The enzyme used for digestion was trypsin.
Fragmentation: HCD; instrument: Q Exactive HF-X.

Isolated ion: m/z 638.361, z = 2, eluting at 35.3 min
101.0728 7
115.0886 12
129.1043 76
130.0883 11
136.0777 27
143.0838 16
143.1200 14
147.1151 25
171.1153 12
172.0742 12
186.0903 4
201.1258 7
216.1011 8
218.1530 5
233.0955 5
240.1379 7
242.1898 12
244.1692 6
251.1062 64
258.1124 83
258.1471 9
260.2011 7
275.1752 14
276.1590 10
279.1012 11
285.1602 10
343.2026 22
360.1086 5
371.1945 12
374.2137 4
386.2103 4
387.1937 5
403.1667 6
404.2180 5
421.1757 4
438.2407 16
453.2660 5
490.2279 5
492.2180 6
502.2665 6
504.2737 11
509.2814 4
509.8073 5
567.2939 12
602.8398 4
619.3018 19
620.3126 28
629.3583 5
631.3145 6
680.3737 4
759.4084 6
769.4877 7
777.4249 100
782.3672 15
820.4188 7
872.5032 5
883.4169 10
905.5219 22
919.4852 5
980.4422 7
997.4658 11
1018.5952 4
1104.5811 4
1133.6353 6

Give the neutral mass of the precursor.
First m/z − 1.00728, then × 2: 1274.707 Da.

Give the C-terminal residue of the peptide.
Lysine [K].

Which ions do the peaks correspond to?
101.0728 [imm. Q], 115.0886 [a(2)], 129.1043 [y(1)-H2O], 130.0883 [y(1)-NH3], 136.0777 [imm. Y], 143.0838 [b(2)], 147.1151 [y(1)], 242.1898 [internal-LK], 258.1124 [b(3)], 258.1471 [y(2)-H2O], 276.1590 [y(2)], 343.2026 [a(4)], 371.1945 [b(4)], 374.2137 [internal-PLY], 386.2103 [y(3)-H2O], 387.1937 [y(3)-NH3], 403.1667 [internal-YQE-H2O], 404.2180 [y(3)], 421.1757 [internal-YQE], 453.2660 [y(7) 2+], 509.8073 [y(8) 2+], 602.8398 [y(10) 2+], 629.3583 [prec-H2O 2+], 631.3145 [internal-PLYQE], 680.3737 [y(5)], 759.4084 [y(6)-H2O], 777.4249 [y(6)], 872.5032 [b(8)], 905.5219 [y(7)], 1133.6353 [y(9)]

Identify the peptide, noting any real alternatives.
AADLKPLYQEK
Estimated probability: 0.99

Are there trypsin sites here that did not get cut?
No, none.

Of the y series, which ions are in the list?
y1, y2, y3, y5, y6, y7, y8, y9 and y10.

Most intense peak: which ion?
m/z 777.4249 is identified as y(6), representing the last 6 residues (PLYQEK), charge 1+.

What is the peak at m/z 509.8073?
m/z 509.8073 is identified as y(8) 2+, representing the last 8 residues (LKPLYQEK), charge 2+.